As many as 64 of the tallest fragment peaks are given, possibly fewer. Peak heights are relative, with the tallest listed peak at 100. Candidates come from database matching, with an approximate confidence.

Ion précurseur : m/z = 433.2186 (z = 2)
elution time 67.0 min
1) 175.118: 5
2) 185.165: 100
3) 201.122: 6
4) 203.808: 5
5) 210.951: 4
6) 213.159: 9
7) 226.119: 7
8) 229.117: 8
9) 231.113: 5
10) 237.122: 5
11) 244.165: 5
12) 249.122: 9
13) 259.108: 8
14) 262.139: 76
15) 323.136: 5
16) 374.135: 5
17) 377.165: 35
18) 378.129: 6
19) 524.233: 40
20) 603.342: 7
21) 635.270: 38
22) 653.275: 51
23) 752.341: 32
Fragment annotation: y2 = 262.139 | y3 = 377.165 | y4 = 524.233 | y5 = 653.275 | y6 = 752.341 | b2 = 213.159 | y5-H2O = 635.270 | a2 = 185.165 | int(VE-CO) = 201.122 | int(VE) = 229.117 | int(FDD) = 378.129
Peptide call: IVEFDDK, probability 85% / something else, probability 15%
Elemental formula: C39H60N8O14; Monoisotopic mass: 864.4229 Da; Precursor mass error: -0.3 ppm; Share of listed intensity explained: 85%; Bond coverage: 5 of 6; Precursor neutral mass: 864.423 Da; Residues the ladder does not order: D6-K7

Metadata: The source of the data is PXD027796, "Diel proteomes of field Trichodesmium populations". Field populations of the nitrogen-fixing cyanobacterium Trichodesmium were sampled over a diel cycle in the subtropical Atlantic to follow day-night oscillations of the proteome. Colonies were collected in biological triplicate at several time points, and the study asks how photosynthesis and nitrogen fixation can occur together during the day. Conditions of this sample: organism: Trichodesmium; material: colonies of mixed morphology; setting: open ocean surface, subtropical Atlantic; extract: SDS protein extract, tryptic digest. Digestion of the proteins employed trypsin. Mass spectrometer used: Q Exactive HF.